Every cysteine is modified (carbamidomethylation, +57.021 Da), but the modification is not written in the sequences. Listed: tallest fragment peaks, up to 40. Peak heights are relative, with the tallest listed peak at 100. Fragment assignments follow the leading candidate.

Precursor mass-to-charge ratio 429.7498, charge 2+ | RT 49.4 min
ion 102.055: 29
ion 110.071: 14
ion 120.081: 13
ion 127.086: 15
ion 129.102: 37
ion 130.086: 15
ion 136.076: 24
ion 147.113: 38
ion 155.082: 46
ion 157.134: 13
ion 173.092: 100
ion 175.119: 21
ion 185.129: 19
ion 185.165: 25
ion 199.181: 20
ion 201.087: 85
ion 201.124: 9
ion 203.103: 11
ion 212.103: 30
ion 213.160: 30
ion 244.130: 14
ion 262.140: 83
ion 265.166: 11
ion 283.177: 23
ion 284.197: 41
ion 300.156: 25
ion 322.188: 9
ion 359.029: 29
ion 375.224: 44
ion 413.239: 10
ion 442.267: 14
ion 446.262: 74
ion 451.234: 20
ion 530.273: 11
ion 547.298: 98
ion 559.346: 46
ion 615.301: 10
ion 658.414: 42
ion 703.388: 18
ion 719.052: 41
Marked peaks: {"147.113": "y1 +K", "262.140": "y2 +D", "375.224": "y3 +I", "446.262": "y4 +A", "559.346": "y5 +I", "658.414": "y6 +V", "201.087": "b2 +AE", "300.156": "b3 +V", "413.239": "b4 +I", "129.102": "y1-H2O", "130.086": "y1-NH3", "244.130": "y2-H2O", "173.092": "a2", "157.134": "int. IA-CO", "185.129": "int. IA", "185.165": "int. VI-CO", "213.160": "int. VI", "284.197": "int. VIA", "102.055": "imm E"}
Proposed sequence: AEVIAIDK, probability 99%
Modified residues: none
Molecular formula: C38H67N9O13
Calculated monoisotopic mass: 857.4858 Da
Precursor mass error: -0.9 ppm
Protein match: Tektin (g.24846, A0A1B6GLH9)
Protein positions: 188-195
Neutral mass: 857.485 Da

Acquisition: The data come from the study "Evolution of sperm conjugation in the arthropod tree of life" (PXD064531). The sample: organism: Cuerna striata; material: spermatostyles (pooled from several males); extract: SDS-PAGE gel slice, in-gel tryptic digest; fraction: gel slice 4. Peptides were generated by digestion with trypsin. The instrument was Orbitrap Fusion Lumos.